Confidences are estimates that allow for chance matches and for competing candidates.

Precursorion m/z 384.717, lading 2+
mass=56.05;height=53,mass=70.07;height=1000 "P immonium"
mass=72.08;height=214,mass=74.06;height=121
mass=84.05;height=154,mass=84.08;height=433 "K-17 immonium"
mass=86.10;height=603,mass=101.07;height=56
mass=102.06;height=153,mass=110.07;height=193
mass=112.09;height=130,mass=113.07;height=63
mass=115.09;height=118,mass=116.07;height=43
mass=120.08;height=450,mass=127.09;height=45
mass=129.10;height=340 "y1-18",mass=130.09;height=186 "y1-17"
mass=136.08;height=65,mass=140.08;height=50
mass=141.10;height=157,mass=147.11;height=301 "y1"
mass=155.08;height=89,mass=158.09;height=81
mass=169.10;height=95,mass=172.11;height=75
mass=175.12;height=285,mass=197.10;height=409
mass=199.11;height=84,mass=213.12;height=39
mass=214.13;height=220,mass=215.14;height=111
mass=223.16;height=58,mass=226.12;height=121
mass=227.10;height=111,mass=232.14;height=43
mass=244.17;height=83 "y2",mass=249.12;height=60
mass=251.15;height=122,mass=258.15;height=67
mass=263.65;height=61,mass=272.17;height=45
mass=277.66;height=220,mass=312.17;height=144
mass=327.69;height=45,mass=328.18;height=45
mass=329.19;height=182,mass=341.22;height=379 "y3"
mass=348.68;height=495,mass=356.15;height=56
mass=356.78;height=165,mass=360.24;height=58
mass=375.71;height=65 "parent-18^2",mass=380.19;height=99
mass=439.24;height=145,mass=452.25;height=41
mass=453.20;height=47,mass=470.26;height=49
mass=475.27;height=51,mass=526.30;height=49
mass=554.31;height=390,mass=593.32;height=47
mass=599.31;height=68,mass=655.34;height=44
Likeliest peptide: KPDSPPK [likely]
Measured neutral mass: 767.419 Da

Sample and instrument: The sample originates from Homo sapiens. Sample details: time: 7 h; method: label-free. The digesting enzyme was trypsin. The spectra were recorded with HCD fragmentation.